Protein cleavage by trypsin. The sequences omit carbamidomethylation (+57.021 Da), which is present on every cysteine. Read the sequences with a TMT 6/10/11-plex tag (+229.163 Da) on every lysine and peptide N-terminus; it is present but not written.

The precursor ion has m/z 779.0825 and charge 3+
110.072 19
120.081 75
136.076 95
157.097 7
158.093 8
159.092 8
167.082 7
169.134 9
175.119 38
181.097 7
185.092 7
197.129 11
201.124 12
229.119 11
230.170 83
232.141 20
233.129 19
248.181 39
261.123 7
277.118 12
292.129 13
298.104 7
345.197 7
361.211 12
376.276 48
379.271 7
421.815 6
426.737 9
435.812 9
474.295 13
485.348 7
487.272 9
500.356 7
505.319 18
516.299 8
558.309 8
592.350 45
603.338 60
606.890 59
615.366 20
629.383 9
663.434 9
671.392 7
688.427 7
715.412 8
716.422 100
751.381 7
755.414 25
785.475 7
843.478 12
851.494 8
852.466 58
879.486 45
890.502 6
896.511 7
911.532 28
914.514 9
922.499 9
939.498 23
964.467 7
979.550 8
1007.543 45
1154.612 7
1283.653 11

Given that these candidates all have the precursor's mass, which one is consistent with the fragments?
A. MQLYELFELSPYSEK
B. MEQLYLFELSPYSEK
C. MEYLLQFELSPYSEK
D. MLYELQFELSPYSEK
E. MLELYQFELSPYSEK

Option: E; peptide: MLELYQFELSPYSEK. A count of matched b and y ions gives 11 for A, 11 for B, 12 for C, 13 for D and 15 for E.

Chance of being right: 99%
Ion assignments:
mz,ion
120.081,imm. F
136.076,imm. Y
157.097,int(SP-CO)
167.082,int(SP-H2O)
185.092,int(SP)
201.124,int(LS)
230.170,intact tag
233.129,int(PY-CO)
261.123,int(PY)
277.118,int(FE)
292.129,int(YQ)
361.211,b1+
376.276,y1+
426.737,y5++
474.295,b2+
505.319,y2+
592.350,y3+
603.338,b3+
688.427,a4+
716.422,b4+
755.414,y4+
851.494,a5+
852.466,y5+
879.486,b5+
939.498,y6+
979.550,a6+
1007.543,b6+
1154.612,b7+
1283.653,b8+